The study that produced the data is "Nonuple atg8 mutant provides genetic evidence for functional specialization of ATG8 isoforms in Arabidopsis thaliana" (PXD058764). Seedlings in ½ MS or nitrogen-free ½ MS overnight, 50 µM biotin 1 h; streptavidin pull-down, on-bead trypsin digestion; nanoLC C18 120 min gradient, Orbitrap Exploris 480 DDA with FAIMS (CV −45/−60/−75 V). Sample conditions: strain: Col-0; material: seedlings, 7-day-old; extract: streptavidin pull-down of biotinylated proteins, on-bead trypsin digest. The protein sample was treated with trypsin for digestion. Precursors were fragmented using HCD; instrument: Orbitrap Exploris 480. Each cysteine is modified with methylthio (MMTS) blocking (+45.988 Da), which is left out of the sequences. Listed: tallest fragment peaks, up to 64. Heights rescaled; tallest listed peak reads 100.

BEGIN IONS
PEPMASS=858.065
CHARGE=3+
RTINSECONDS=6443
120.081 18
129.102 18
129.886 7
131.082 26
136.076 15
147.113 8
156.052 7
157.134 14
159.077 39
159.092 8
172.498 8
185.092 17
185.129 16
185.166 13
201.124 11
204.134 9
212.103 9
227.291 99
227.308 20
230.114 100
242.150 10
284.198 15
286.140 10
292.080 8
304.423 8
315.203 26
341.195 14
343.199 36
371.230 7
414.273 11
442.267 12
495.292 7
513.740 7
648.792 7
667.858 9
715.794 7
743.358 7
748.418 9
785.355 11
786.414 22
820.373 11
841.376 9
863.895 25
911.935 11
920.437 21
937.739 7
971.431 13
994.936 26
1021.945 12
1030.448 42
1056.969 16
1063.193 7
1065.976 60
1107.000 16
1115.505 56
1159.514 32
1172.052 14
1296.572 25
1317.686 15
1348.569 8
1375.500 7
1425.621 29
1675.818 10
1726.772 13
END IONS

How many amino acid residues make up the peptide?
The peptide is 24 residues long.

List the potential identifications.
1. SAALVAACISTIEHSTWNESNHGK [99%]

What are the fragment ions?
147.113 is y1, 204.134 is y2, 341.195 is y3, 785.355 is y7, 971.431 is y8, 1159.514 is y10, 1296.572 is y11, 648.792 is y11^2, 1425.621 is y12, 820.373 is y14^2, 1726.772 is y15, 863.895 is y15^2, 920.437 is y16^2, 994.936 is y17^2, 1030.448 is y18^2, 1065.976 is y19^2, 1115.505 is y20^2, 1172.052 is y21^2, 159.077 is b2, 230.114 is b3, 343.199 is b4, 442.267 is b5, 129.102 is y1-H2O, 1021.945 is y18-NH3^2, 1056.969 is y19-H2O^2, 1107.000 is y20-NH3^2, 212.103 is b3-H2O, 495.292 is b6-H2O, 131.082 is a2, 315.203 is a4, 414.273 is a5, 157.134 is internal AL-CO, 185.129 is internal AL, 201.124 is internal IS, 242.150 is internal VAA, 284.198 is internal ALV, 292.080 is internal AAC, 159.092 is Imm-W

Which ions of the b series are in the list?
b2, b3, b4 and b5.

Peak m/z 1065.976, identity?
m/z 1065.976 is y19^2: the last 19 residues (AACISTIEHSTWNESNHGK), charge 2+.

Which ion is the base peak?
The signal at m/z 230.114 corresponds to b3, namely the first 3 residues (SAA), charge 1+.

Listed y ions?
y1, y2, y3, y7, y8, y10, y11, y12, y14, y15, y16, y17, y18, y19, y20 and y21.